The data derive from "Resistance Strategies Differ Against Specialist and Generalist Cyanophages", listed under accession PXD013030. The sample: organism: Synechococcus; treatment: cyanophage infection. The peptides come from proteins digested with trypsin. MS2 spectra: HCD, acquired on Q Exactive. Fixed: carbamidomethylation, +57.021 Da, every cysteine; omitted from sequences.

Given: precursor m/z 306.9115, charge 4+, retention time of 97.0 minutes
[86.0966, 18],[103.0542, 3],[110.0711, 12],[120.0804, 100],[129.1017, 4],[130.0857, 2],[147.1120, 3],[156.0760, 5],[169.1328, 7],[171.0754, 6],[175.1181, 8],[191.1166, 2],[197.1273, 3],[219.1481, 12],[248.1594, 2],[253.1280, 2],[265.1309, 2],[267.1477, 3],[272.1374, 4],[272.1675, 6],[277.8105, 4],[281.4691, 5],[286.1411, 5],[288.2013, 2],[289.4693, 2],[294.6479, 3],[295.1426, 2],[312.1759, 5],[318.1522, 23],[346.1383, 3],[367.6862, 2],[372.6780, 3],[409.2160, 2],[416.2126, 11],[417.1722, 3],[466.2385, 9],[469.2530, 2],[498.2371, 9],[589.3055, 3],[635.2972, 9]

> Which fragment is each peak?
immonium H (110.0711), immonium F (120.0804), internal VP-CO (169.1328), y1 (175.1181), internal VP (197.1273), a2 (267.1477), y7+++ (277.8105), b2 (295.1426), y2 (312.1759), y5++ (318.1522), y6++ (367.6862), y7++ (416.2126), y4 (498.2371), y5 (635.2972)

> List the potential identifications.
1. FFVPVHGEHR | 99%

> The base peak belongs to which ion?
Ion immonium F is the peak at m/z 120.0804: the immonium ion of phenylalanine.

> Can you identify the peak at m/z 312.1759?
The signal at m/z 312.1759 is annotated y2: the last 2 residues (HR), charge 1+.

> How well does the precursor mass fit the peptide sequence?
m/z (calc) = 306.9123; error = -2.5 ppm.